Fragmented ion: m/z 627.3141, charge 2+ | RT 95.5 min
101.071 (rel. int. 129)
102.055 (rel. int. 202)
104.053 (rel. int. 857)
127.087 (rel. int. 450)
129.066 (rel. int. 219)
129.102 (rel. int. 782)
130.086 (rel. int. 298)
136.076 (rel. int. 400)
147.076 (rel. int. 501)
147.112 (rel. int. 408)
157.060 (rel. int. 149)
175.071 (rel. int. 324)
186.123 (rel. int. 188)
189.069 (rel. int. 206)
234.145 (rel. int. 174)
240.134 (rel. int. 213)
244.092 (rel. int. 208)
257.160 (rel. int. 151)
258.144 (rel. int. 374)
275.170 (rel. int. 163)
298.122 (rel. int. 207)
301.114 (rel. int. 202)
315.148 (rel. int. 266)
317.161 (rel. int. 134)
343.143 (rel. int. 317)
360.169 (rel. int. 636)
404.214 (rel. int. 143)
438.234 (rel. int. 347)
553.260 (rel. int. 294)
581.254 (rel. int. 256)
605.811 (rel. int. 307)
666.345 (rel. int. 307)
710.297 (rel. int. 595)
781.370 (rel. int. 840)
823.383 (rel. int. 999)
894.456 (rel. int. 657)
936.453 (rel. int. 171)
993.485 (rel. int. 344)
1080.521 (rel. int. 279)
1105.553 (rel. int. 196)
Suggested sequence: [+43.0058]-MGKIDIDYQK, 95%
Calculated monoisotopic mass: 1252.6122 Da; Precursor mass error: +1.2 ppm; Matched intensity: 51%; Bonds covered: 7 of 9; Protein match: Splicing factor 3B subunit 2 (SF3B2, Q13435); Protein's organism: Homo sapiens; Order taken from the database: M1-K3
Peak annotations:
101.071 (rel. int. 129) = Imm-Q
102.055 (rel. int. 202) = unassigned
104.053 (rel. int. 857) = Imm-M
127.087 (rel. int. 450) = unassigned
129.066 (rel. int. 219) = unassigned
129.102 (rel. int. 782) = y1-18
130.086 (rel. int. 298) = y1-17
136.076 (rel. int. 400) = Imm-Y
147.076 (rel. int. 501) = unassigned
147.112 (rel. int. 408) = y1
157.060 (rel. int. 149) = unassigned
175.071 (rel. int. 324) = unassigned
186.123 (rel. int. 188) = GK internal
189.069 (rel. int. 206) = unassigned
234.145 (rel. int. 174) = unassigned
240.134 (rel. int. 213) = unassigned
244.092 (rel. int. 208) = unassigned
257.160 (rel. int. 151) = y2-18
258.144 (rel. int. 374) = y2-17
275.170 (rel. int. 163) = y2
298.122 (rel. int. 207) = unassigned
301.114 (rel. int. 202) = unassigned
315.148 (rel. int. 266) = unassigned
317.161 (rel. int. 134) = unassigned
343.143 (rel. int. 317) = b3-17
360.169 (rel. int. 636) = b3
404.214 (rel. int. 143) = unassigned
438.234 (rel. int. 347) = y3
553.260 (rel. int. 294) = y4
581.254 (rel. int. 256) = unassigned
605.811 (rel. int. 307) = unassigned
666.345 (rel. int. 307) = y5
710.297 (rel. int. 595) = unassigned
781.370 (rel. int. 840) = y6
823.383 (rel. int. 999) = unassigned
894.456 (rel. int. 657) = y7
936.453 (rel. int. 171) = unassigned
993.485 (rel. int. 344) = unassigned
1080.521 (rel. int. 279) = unassigned
1105.553 (rel. int. 196) = unassigned

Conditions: Organism(s): Homo sapiens. Conditions of this sample: strain: LoVo. Digestion enzyme: trypsin. Precursor fragmentation: HCD.